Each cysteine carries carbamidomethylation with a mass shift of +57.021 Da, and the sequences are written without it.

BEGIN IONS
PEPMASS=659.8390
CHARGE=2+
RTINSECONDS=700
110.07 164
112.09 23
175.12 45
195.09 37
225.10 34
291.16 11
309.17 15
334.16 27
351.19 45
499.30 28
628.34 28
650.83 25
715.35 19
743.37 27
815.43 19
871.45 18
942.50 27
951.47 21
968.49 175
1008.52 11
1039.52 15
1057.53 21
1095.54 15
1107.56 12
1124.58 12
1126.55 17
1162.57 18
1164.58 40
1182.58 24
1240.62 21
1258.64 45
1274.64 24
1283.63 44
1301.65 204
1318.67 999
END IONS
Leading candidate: HGRPGVGATHSSR
P(correct): 99%
Elemental formula: C53H87N23O17
Calculated monoisotopic mass: 1317.6650 Da
Share of listed intensity explained: 74%
Bond coverage: 5 of 12
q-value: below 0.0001
Source protein: 40S ribosomal protein S15 (G4VJN9)
Protein's organism: Schistosoma mansoni
Precursor neutral mass: 1317.663 Da
Peak identities: 110.07 = immonium H, 112.09 = immonium R-17, 175.12 = y1, 195.09 = b2, 334.16 = b3-17, 351.19 = b3, 650.83 = prec-18^2+, 715.35 = y7, 815.43 = b9-18, 951.47 = y10-17, 968.49 = y10, 1039.52 = b11-18, 1057.53 = b11, 1107.56 = y11-17, 1124.58 = y11, 1126.55 = b12-18, 1164.58 = y12-17, 1318.67 = prec

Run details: Species: Schistosoma mansoni. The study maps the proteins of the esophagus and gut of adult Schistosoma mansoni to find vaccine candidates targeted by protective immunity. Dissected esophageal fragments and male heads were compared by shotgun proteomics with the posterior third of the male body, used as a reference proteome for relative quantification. Sample details: material: male head; time: adult, 45 days after mouse infection; sex: male. Digestion protease: trypsin.